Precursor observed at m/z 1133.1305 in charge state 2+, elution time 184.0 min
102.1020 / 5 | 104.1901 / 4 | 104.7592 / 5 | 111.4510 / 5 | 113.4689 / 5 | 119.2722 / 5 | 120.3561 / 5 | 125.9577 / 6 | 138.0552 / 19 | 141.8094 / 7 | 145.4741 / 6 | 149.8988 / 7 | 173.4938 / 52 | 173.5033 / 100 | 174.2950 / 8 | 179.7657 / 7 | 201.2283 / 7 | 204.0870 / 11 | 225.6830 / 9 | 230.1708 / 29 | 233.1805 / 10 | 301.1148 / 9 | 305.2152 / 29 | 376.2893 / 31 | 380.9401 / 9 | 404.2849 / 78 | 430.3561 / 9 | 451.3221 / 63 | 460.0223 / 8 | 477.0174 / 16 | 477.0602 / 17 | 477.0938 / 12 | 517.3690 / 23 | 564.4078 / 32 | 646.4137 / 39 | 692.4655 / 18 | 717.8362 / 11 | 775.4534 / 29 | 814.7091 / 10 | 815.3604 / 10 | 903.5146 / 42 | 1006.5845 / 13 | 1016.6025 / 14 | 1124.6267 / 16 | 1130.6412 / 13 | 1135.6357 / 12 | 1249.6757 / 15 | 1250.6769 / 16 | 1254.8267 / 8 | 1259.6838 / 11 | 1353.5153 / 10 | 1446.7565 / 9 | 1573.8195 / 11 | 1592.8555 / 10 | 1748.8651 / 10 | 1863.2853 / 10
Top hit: (tmtpro)-VLEEQINEGEQQLK(tmtpro)
Estimated probability: 0.99
Molecular formula: C86[13C]14H167N21[15N]4O33; Calculated monoisotopic mass: 2264.2509 Da; Share of listed intensity explained: 52%; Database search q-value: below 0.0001; Order not shown by the fragments: G9-Q11
Interpreted peaks: internal NEG 301.11, whole tag 305.22, a1 376.29, b1 404.28, y1 451.32, b2 517.37, y2 564.41, b3 646.41, y3 692.47, b4 775.45, b5 903.51, y6 1006.58, b6 1016.60, p-NH3²⁺ 1124.63, b7 1130.64, y7 1135.64, y8 1249.68, y8 iso1 1250.68, b8 1259.68, b11 1573.82

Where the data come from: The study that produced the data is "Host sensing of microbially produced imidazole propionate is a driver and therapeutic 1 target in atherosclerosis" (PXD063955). Organism: Mus musculus. Protease used: trypsin. Setup: Orbitrap Fusion, HCD.